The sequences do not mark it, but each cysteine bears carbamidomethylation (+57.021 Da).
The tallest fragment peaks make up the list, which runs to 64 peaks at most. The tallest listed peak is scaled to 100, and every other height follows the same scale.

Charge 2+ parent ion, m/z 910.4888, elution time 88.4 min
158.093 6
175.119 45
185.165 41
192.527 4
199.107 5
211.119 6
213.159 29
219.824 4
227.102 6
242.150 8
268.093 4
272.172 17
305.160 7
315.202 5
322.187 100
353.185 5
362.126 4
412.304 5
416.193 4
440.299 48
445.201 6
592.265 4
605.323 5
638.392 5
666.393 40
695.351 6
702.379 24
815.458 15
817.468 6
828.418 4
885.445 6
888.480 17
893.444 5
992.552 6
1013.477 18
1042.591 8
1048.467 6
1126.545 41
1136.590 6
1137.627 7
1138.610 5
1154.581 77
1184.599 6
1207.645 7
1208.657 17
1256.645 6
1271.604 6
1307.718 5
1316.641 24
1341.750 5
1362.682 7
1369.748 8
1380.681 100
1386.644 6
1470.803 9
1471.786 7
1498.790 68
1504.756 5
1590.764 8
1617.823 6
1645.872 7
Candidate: LVARPEPATGYTLEFR
Probability correct: 99%
Also possible: none
Modified residues: none | Cleavages seen: 8 of 15 | Protein match: Fascin (FSCN1, Q16658) | Position in protein: 202-217 | Organism: Homo sapiens
What each peak is:
y(12) 1380.681
y(2) 322.187
y(10) 1154.581
b(14) 1498.790
b(4) 440.299
y(1) 175.119
a(2) 185.165
b(6) 666.393
b(2) 213.159
a(14) 1470.803
b(13) 1369.748
y(2)-NH3 305.160
y(7) 885.445
y(1)-NH3 158.093
internal-PE 227.102
b(10) 992.552
internal-PE-CO 199.107
a(4) 412.304
a(13) 1341.750
y(6) 828.418

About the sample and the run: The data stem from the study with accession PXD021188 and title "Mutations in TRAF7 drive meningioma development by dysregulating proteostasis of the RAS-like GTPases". Organism: Homo sapiens. Tryptic digests of meningeal cells; about 3 µg peptides on an Ultimate 3000 RSLCnano with in-house C18 column and 140 min gradient, coupled to a Q Exactive HF; data-dependent top-16 acquisition, positive mode, HCD. The digesting enzyme was trypsin. Run on Q Exactive HF.